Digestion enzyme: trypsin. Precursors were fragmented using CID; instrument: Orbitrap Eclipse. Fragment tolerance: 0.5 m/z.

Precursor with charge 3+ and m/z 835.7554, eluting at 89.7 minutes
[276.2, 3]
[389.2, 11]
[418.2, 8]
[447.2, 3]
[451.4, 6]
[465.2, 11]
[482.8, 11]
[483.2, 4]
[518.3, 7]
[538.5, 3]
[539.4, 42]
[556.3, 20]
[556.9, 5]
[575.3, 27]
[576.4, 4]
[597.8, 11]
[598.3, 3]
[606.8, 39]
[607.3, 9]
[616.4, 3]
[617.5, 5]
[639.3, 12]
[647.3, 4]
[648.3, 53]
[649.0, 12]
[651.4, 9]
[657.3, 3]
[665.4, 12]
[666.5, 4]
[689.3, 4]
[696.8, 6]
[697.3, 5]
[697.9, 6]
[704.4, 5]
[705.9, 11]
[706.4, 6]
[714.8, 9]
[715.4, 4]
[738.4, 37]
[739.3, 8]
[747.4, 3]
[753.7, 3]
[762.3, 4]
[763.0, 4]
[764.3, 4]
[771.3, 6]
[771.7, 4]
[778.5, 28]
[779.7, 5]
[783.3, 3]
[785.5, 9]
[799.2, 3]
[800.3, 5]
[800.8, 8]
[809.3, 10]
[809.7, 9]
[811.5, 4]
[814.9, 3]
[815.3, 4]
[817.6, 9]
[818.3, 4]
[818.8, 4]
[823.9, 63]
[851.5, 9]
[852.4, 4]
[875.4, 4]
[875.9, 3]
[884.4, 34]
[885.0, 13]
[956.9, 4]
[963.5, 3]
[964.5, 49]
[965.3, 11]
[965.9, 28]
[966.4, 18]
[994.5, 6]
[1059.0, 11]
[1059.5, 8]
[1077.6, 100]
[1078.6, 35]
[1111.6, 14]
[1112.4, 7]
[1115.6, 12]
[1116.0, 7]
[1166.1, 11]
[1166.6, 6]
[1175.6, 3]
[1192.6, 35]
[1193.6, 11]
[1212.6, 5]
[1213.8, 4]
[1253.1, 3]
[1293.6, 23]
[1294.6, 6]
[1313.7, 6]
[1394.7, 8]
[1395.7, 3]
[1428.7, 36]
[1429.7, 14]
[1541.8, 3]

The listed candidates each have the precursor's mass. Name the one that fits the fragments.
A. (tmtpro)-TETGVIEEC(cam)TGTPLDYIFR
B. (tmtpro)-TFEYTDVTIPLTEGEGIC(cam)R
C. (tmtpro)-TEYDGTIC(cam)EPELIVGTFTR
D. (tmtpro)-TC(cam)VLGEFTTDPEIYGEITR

D, that is, (tmtpro)-TC(cam)VLGEFTTDPEIYGEITR.

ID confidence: 99%
Labelled peaks: y2 276.2 | y3 389.2 | b6^2 482.8 | y4 518.3 | y9^2 539.4 | b7^2 556.3 | y5 575.3 | y5+i 576.4 | b8^2 606.8 | b9-18^2 648.3 | b9^2 657.3 | b3 665.4 | b3+i 666.5 | b10-18^2 705.9 | b10^2 714.8 | y6 738.4 | y6+i 739.3 | y13^2 771.3 | b4 778.5 | y7 851.5 | y7+i 852.4 | b13-18^2 875.4 | b13^2 884.4 | b14-18^2 956.9 | y8-17 963.5 | b6 964.5 | b6+i 965.3 | b14^2 965.9 | b15^2 994.5 | b16^2 1059.0 | y9 1077.6 | y9+i 1078.6 | b7 1111.6 | b7+i 1112.4 | b17^2 1115.6 | b18^2 1166.1 | y10 1192.6 | y10+i 1193.6 | b8 1212.6 | y11 1293.6 | y11+i 1294.6 | b9 1313.7 | y12 1394.7 | y12+i 1395.7 | b10 1428.7 | b10+i 1429.7 | y13 1541.8